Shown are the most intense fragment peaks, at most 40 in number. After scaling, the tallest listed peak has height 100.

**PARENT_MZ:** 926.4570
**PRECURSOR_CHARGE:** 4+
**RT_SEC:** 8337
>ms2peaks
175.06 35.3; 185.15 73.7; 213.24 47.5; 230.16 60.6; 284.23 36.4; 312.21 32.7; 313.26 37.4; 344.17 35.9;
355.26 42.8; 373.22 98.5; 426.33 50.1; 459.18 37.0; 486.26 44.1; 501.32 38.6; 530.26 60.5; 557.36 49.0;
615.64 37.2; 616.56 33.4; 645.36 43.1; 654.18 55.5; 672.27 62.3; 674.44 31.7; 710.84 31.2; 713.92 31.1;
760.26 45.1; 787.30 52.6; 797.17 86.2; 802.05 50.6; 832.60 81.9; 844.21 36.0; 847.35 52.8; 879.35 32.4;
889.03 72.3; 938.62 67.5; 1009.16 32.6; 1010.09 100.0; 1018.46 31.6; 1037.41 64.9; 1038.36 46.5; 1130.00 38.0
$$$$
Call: VLC(+57.02)LADDEQDALTQLAAVLAVGSQALW(+3.99)SDDAFHR (0.90)
PTMs: carbamidomethylation on C3 and oxidation to kynurenine on W27 | Calculated mass: 3701.7995 Da | Intensity explained: 51% | Cleavages seen: 17 of 33 | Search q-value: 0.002
Fragment annotation: 175.06 y1 | 312.21 y2 | 459.18 y3 | 530.26 y4 | 645.36 y5 | 760.26 y6 | 847.35 y7 | 1037.41 y8 | 889.03 y16++ | 938.62 y17++ | 1130.00 y21++ | 213.24 b2 | 373.22 b3 | 486.26 b4 | 557.36 b5 | 672.27 b6 | 787.30 b7 | 185.15 a2 | 1038.36 y8 iso1

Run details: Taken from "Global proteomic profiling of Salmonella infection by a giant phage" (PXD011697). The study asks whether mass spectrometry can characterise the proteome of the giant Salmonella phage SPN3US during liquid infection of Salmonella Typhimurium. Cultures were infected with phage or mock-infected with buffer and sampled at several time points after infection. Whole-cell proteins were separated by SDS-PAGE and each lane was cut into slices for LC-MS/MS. Conditions of this sample: organism: Salmonella enterica serovar Typhimurium; material: cells; medium: M9CA medium with glucose. The proteins underwent trypsin digestion. Which instrument? Orbitrap Fusion Lumos. Fragment masses are of low resolution, good to about 0.5 m/z.